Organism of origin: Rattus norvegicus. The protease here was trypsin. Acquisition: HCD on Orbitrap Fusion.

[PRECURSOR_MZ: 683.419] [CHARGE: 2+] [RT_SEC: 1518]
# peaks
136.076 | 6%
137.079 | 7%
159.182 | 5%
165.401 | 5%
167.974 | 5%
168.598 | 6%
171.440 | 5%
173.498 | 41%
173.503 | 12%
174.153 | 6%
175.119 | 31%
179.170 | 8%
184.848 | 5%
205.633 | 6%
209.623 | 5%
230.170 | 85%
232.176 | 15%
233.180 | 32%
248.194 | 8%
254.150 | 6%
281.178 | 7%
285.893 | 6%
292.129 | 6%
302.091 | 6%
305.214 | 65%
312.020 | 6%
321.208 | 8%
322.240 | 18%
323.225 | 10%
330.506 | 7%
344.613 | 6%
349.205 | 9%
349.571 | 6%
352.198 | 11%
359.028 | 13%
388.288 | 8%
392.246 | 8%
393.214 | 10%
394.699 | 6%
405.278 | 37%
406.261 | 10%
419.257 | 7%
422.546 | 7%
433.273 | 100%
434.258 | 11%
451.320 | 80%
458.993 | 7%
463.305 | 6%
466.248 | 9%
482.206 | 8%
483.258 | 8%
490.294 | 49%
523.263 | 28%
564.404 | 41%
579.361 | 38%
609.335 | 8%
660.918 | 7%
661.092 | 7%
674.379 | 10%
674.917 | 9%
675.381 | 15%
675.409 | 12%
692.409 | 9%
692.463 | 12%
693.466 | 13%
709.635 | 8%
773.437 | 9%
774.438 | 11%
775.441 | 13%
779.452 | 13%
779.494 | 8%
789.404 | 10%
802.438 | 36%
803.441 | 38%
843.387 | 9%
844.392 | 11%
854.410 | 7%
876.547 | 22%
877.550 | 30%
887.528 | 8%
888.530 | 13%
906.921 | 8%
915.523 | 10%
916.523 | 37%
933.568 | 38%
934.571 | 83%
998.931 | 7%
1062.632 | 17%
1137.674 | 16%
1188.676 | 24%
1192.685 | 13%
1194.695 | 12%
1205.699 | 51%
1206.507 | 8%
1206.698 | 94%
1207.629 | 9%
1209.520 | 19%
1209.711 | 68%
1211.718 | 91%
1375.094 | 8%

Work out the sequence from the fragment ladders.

Converting the precursor at m/z 683.419 (2+) to neutral mass gives 1364.823 Da.

y ladder as read from the C-terminus, with water plus a proton (19.018) as the base:
y1 451.320: +432.302 = K(+304.21)
y2 564.404: +113.084 = L/I
y3 692.463: +128.059 = Q
y4 779.494: +87.031 = S
y5 876.547: +97.053 = P
y6 933.568: +57.021 = G
Last y ion to MH+: 432.26 = Q with the terminal +304.21

The b-ion series, read from the N-terminus, with a start of 1.007 (one proton):
b1 433.273: +432.266 = Q with the terminal +304.21
b2 490.294: +57.021 = G
b4 674.379: +184.085 = a gap (could be P + S, in either order)
b5 802.438: +128.059 = Q
b6 915.523: +113.085 = L/I
The gap from the last b ion to the whole peptide (MH+, less water) is 432.30, which corresponds to K(+304.21)

Peptide: (+304.21)-QGPSQLK(+304.21) | calculated mass: 1364.827 Da. Telling L from I takes more than these masses.

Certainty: very strong, 99%
Marked peaks: tag ion (305.214); a1 (405.278); b1 (433.273); y1 (451.320); b2 (490.294); y2 (564.404); b4 (674.379); y3 (692.463); a5 (774.438); y4 (779.494); b5 (802.438); y5 (876.547); a6 (887.528); b6 (915.523); y6 (933.568)